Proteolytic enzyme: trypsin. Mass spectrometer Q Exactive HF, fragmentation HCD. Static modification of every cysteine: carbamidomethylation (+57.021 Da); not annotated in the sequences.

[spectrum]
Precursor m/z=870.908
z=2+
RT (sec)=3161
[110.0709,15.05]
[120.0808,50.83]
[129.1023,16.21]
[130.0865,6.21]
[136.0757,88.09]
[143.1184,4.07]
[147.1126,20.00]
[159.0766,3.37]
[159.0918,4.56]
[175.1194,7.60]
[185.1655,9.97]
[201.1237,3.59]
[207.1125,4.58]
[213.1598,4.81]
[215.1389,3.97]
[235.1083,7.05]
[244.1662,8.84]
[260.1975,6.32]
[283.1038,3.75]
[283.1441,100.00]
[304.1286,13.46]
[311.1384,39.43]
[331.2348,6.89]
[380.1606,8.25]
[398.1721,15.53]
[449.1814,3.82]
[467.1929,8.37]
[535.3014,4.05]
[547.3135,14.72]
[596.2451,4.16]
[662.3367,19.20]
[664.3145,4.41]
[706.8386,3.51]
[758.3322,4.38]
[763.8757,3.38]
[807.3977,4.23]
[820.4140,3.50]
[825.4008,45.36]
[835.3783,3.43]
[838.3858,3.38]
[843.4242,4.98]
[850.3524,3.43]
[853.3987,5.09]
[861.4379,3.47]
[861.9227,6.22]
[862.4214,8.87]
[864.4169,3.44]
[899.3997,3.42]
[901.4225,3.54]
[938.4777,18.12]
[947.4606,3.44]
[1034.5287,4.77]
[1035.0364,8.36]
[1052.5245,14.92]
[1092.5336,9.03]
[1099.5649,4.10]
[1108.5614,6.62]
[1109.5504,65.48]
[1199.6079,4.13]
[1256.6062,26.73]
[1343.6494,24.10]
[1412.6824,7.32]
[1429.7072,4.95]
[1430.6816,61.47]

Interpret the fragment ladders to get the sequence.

The precursor ion at m/z 870.908 carries charge 2+, so its neutral mass is 1739.801 Da.

From the C-terminus, the y series, with water plus one proton (19.018) as its origin:
y1 147.1126: +128.0948 = K
y2 260.1975: +113.0849 = L/I
y3 331.2348: +71.0373 = A
y5 547.3135: +216.0787 = a gap that may be D + T, or E + S (this step gives no order)
y6 662.3367: +115.0232 = a mass that would fit D
y7 825.4008: +163.0641 = Y
y8 938.4777: +113.0769 = L/I
y9 1052.5245: +114.0468 = N
y10 1109.5504: +57.0259 = G
y11 1256.6062: +147.0558 = F
y12 1343.6494: +87.0432 = S
y13 1430.6816: +87.0322 = S
The gap from the last y ion to the whole peptide (MH+) is 310.13, which corresponds to a gap that may be F + Y (this step gives no order)

b fragments, read from the N-terminus, starting with one proton (1.007):
b2 311.1384: +310.1311 = a gap that may be F + Y (this step gives no order)
b3 398.1721: +87.0337 = S

So far the sequence reads (310.1311 Da)SSFGNLY(115.0232 Da)(216.0787 Da)ALK, with masses in place of the unread parts. Leu and Ile weigh the same, so both are written L.

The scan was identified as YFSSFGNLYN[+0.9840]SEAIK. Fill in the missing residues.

The gap of 310.1311 is YF, calculated 310.132.
The gap of 115.0232 is N[+0.9840], calculated 115.027.
The gap of 216.0787 is SE, calculated 216.075.
Calculated mass 1739.804 Da; observed 1739.801 Da.

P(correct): 99%
Annotated peaks:
| m/z | ion |
|---|---|
| 283.1441 | a2 |
| 136.0757 | immonium Y |
| 1109.5504 | y10 |
| 1430.6816 | y13 |
| 120.0808 | immonium F |
| 825.4008 | y7 |
| 311.1384 | b2 |
| 1256.6062 | y11 |
| 1343.6494 | y12 |
| 147.1126 | y1 |
| 662.3367 | y6 |
| 938.4777 | y8 |
| 129.1023 | y1-H2O |
| 398.1721 | b3 |
| 1052.5245 | y9 |
| 547.3135 | y5 |
| 467.1929 | b4-H2O |
| 380.1606 | b3-H2O |
| 1412.6824 | y13-H2O |
| 235.1083 | internal-FS |
| 331.2348 | y3 |
| 260.1975 | y2 |
| 130.0865 | y1-NH3 |
| 207.1125 | internal-FS-CO |
| 706.8386 | y13-H2O 2+ |
| 899.3997 | b8-NH3 |